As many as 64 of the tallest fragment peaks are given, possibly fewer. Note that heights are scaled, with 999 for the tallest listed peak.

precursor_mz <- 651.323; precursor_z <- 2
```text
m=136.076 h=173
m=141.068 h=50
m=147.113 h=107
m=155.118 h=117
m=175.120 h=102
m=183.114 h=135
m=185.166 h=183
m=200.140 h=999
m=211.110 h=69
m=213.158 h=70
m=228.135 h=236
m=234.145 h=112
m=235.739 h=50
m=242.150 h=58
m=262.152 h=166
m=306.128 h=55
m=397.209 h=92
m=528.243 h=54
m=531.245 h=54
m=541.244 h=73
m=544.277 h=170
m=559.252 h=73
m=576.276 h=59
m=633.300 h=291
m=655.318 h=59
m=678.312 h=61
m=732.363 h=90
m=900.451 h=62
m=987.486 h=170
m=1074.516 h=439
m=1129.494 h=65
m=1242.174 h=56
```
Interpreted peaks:
mz,ion
147.113,y1 +K
234.145,y2 +S
397.209,y3 +Y
544.277,y4 +F
900.451,y7 +DLQ
987.486,y8 +S
1074.516,y9 +S
228.135,b2 +NL
211.110,b2-NH3
200.140,a2
242.150,internal-LQ
136.076,immonium Y
Best hit: NLSSDLQFYSK
Match confidence: 99%
Monoisotopic mass: 1300.6299 Da
Share of listed intensity explained: 59%
Bond coverage: 7 of 10
Measured neutral mass: 1300.631 Da

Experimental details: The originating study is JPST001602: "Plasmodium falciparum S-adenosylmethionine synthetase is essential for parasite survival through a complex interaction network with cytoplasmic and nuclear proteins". The sample: organism: Plasmodium falciparum; strain: NF54; extract: streptavidin pull-down of biotinylated proteins; method: nanoLC-MS/MS Orbitrap Exploris 480 DDA positive mode. The peptides result from digestion with trypsin. The fragments were produced by HCD.